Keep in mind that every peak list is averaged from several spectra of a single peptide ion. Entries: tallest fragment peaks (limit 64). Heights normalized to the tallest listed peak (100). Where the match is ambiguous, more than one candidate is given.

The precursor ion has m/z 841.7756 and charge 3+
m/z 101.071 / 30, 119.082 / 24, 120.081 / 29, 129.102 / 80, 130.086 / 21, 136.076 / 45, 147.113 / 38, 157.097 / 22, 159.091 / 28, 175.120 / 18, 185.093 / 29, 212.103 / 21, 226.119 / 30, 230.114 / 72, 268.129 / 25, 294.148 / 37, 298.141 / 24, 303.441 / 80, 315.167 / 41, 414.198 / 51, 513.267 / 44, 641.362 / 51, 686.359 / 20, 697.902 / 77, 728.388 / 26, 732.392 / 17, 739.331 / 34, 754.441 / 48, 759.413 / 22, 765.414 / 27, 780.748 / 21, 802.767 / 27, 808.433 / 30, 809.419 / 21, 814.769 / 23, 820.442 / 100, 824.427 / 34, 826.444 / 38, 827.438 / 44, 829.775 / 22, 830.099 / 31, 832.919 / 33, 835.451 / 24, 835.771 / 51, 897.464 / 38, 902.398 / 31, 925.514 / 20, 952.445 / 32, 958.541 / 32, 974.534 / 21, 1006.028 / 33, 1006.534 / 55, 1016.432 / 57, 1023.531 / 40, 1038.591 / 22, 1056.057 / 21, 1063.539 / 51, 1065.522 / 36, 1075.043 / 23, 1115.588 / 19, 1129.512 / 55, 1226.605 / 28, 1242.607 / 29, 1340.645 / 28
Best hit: PSTQVGQKVLDKILNYTNTEM(+15.99)K
Posterior probability: 0.99
Could also be: none found
Molecular formula: C109H183N29O37S
Bonds covered: 14 of 21
Order not fixed by the main ion series: P1-S2, T3-Q4, G6-K8, D11-K12, T17-T19
Explained peaks:
101.071 immonium Q
129.102 y1-H2O
130.086 y1-NH3
136.076 immonium Y
147.113 y1
157.097 a2
185.093 b2
212.103 y3++
230.114 TQ internal
268.129 b3-H2O
294.148 y2
414.198 b4
513.267 b5
641.362 b12++
697.902 b13++
739.331 y6
754.441 b14++
808.433 b8-H2O
809.419 b8-NH3
820.442 parent-CH4SO+++
826.444 b8
835.771 parent-H2O+++
902.398 y7
925.514 b9
952.445 y8-CH4SO
1006.028 y17++
1006.534 y17++ isotope
1016.432 y8
1038.591 b10
1065.522 y9-CH4SO
1115.588 b20++
1129.512 y9
1242.607 y10

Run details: Sample: Escherichia coli. Ion dissociation was performed by HCD.